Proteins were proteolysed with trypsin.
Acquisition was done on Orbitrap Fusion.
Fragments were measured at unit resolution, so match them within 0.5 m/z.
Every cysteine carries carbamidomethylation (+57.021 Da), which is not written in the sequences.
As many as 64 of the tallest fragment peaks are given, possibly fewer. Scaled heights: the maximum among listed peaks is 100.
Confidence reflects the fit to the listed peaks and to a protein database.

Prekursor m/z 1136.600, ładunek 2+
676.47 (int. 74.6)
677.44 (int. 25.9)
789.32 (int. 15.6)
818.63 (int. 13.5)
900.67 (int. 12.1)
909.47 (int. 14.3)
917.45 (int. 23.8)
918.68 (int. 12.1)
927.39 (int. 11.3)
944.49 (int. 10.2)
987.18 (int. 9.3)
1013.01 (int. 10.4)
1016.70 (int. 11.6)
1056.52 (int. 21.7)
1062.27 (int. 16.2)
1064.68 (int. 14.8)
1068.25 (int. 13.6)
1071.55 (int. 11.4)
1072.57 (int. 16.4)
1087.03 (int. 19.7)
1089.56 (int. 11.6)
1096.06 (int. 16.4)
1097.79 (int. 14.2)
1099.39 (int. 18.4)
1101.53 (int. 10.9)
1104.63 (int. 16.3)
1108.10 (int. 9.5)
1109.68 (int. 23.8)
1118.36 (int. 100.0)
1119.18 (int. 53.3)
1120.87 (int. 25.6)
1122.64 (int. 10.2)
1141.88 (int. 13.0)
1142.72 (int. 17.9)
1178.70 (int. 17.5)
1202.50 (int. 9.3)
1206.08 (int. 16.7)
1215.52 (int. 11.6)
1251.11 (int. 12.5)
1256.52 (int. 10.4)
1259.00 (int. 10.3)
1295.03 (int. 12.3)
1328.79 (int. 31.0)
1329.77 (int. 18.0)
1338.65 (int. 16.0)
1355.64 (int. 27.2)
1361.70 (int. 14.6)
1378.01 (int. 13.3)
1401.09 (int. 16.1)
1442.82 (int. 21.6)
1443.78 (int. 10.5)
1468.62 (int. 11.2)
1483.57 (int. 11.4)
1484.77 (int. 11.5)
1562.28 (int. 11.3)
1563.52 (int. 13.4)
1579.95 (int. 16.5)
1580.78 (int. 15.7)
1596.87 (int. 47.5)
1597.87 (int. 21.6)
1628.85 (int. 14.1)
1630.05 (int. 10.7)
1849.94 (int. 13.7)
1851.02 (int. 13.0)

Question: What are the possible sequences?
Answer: ATLMNIADNPTNVQLPGVYIK - very high

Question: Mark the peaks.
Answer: 676.47 y(6), 677.44 y(6) isotope, 917.45 y(8), 927.39 b(9)-17, 944.49 b(9), 1016.70 y(9), 1142.72 b(11), 1256.52 b(12), 1328.79 y(12), 1329.77 y(12) isotope, 1338.65 b(13)-17, 1355.64 b(13), 1442.82 y(13), 1443.78 y(13) isotope, 1596.87 b(15), 1597.87 b(15) isotope, 1628.85 y(15), 1630.05 y(15) isotope, 1849.94 b(18), 1851.02 b(18) isotope

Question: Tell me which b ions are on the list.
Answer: b9, b11, b12, b13, b15 and b18.

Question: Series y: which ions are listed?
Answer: y6, y8, y9, y12, y13 and y15.